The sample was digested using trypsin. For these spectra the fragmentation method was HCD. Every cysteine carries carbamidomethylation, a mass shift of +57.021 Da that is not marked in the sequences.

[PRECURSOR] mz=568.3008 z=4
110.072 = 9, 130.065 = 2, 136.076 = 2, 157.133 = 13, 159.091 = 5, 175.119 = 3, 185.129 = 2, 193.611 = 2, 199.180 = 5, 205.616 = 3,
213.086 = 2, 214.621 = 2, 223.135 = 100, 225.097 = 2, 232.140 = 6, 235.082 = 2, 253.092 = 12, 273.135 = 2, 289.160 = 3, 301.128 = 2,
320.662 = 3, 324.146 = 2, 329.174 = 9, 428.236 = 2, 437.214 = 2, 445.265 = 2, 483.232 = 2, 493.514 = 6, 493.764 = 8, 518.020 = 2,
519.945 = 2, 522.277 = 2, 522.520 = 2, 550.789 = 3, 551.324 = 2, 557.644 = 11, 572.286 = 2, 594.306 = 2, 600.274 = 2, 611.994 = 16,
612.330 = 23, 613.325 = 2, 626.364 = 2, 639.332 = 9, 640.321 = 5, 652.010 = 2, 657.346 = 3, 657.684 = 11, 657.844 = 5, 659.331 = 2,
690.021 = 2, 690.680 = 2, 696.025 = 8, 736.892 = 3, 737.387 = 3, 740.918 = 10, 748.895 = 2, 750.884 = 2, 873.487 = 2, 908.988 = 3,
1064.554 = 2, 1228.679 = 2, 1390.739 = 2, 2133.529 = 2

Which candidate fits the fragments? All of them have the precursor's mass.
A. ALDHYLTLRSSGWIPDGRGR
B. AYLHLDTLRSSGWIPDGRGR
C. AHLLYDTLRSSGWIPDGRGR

Answer: A

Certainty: secure
Fragment assignments:
175.119,y1
232.140,y2
445.265,y4
223.135,y4 2+
657.346,y6
329.174,y6 2+
550.789,y10 2+
594.306,y11 2+
519.945,y14 3+
557.644,y15 3+
611.994,y16 3+
657.684,y17 3+
493.514,y17 4+
696.025,y18 3+
185.129,b2
437.214,b4
600.274,b5
657.844,b12 2+
750.884,b13 2+
428.236,y4-NH3
214.621,y4-NH3 2+
639.332,y6-H2O
640.321,y6-NH3
320.662,y6-NH3 2+
908.988,y16-NH3 2+
157.133,a2
572.286,a5
213.086,internal-PD
225.097,internal-DH-CO
253.092,internal-DH
273.135,internal-HY-CO
301.128,internal-HY
483.232,internal-PDGRG
110.072,immonium H
136.076,immonium Y
159.091,immonium W
493.764,y17 4+ 13C
612.330,y16 3+ 13C